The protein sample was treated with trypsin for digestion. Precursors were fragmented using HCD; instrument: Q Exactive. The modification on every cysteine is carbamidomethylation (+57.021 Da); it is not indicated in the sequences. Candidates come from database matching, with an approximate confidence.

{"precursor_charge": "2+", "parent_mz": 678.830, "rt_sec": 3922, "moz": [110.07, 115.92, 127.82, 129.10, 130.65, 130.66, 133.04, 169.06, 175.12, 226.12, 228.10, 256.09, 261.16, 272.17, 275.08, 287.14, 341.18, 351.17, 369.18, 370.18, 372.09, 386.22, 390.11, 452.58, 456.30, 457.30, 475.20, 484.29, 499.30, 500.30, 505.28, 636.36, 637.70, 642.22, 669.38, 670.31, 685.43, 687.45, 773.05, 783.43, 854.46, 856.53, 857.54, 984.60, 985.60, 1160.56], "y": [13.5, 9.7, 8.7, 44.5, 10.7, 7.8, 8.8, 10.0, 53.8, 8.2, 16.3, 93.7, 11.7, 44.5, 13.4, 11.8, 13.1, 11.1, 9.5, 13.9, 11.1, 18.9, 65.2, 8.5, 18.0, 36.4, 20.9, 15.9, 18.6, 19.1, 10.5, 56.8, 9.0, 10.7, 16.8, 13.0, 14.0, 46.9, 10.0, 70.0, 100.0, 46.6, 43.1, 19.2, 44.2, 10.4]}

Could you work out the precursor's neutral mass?
Mass (neutral) 1355.645 Da, computed as (m/z − 1.00728) × 2.

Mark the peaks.
| m/z | ion |
|---|---|
| 175.12 | y1 |
| 272.17 | y2 |
| 386.22 | y3 |
| 499.30 | y4 |
| 636.36 | y5 |
| 783.43 | y6 |
| 854.46 | y7 |
| 275.08 | b3 |
| 390.11 | b4 |
| 372.09 | b4-H2O |
| 133.04 | a1 |
| 670.31 | precursor-NH3^2 |
| 110.07 | immonium H |

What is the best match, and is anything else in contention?
CGGDIAFHLNPR [0.99]

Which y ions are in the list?
y1, y2, y3, y4, y5, y6 and y7.

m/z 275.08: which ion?
m/z 275.08 represents b3, namely the first 3 residues (CGG), charge 1+.

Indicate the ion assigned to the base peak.
m/z 854.46 represents y7, namely the last 7 residues (AFHLNPR), charge 1+.

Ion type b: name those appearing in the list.
b3 and b4.